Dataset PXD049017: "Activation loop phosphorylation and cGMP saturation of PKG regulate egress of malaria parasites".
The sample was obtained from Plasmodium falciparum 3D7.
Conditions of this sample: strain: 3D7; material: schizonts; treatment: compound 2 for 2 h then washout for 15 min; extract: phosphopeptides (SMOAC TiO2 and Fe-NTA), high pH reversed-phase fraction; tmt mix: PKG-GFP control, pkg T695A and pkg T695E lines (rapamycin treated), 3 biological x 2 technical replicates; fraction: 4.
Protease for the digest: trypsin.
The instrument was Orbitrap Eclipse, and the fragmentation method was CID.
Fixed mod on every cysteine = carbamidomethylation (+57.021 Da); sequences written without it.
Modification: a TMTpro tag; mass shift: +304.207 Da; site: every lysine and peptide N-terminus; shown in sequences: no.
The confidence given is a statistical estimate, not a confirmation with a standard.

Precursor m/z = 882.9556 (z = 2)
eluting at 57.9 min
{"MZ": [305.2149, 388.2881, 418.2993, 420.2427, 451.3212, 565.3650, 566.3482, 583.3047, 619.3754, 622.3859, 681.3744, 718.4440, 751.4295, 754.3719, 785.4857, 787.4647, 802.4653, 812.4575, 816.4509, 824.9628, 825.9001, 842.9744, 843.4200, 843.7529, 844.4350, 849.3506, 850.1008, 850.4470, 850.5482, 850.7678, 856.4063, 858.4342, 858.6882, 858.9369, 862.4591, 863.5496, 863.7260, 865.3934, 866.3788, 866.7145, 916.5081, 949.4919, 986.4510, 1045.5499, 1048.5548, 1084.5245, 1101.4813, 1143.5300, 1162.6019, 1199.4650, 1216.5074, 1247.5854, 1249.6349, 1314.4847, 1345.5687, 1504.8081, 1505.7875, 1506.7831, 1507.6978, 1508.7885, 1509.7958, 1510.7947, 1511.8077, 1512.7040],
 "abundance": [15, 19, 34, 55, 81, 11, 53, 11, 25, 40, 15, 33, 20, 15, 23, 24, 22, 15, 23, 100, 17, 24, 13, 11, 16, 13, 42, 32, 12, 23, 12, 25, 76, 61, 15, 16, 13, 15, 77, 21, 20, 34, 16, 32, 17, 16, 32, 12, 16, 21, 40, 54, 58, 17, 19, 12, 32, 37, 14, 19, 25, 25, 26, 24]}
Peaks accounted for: y1 +K (451.32), y2 +N (565.37), y3 +G (622.39), y4 +E (751.43), b1 +L (418.30), b3 +SN (619.38), b4 +V (718.44), b7 +S[+79.9663]EE (1143.53), y5-H2O (862.46), y6-H3PO4 (949.49), y7-H3PO4 (1048.55), y8-H3PO4 (1162.60), y9-H3PO4 (1249.63), b5-H3PO4 (787.46), b6-H3PO4 (916.51), b7-H3PO4 (1045.55), whole tag (305.21)
Best match: LSNVS[+79.9663]EEGNK
Confidence: firm
Next best: nothing close
Formula: C59[13C]14H124N15[15N]4O28P; Share of listed intensity explained: 27%; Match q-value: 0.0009; Species: Plasmodium falciparum; Observed mass: 1763.897 Da; Order not fixed by the main ion series: S2-N3, S5-E6